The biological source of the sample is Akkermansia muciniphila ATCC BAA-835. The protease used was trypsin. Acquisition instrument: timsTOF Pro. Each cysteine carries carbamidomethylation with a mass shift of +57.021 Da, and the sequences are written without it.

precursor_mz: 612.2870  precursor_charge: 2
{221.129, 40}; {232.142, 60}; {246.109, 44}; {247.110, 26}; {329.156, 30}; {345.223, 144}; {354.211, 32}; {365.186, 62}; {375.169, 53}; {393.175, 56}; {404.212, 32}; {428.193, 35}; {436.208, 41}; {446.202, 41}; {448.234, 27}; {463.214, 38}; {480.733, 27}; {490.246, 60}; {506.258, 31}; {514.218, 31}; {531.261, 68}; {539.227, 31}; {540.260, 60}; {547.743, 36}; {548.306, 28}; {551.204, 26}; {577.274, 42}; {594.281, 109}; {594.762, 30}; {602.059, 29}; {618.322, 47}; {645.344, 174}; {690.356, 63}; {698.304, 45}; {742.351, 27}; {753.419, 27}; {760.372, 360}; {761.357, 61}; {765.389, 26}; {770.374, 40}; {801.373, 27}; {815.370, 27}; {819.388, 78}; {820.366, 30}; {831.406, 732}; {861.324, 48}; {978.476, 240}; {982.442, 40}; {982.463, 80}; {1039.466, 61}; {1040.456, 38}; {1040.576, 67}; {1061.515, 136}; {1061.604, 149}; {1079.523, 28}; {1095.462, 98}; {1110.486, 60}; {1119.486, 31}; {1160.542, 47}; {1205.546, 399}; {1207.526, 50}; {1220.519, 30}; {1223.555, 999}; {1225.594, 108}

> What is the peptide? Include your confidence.
1. GSTFADNWIGR	0.90

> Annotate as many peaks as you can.
y2	232.14
b3	246.11
y3	345.22
b4-18	375.17
b4	393.18
b5-18	446.20
y8-18(2+)	480.73
y9-18(2+)	531.26
y9(2+)	540.26
y5	645.34
y6	760.37
y7	831.41
y8	978.48
y9-18	1061.52
y9	1079.52

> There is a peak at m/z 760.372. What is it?
The signal at m/z 760.372 is annotated y6: the last 6 residues (DNWIGR), charge 1+.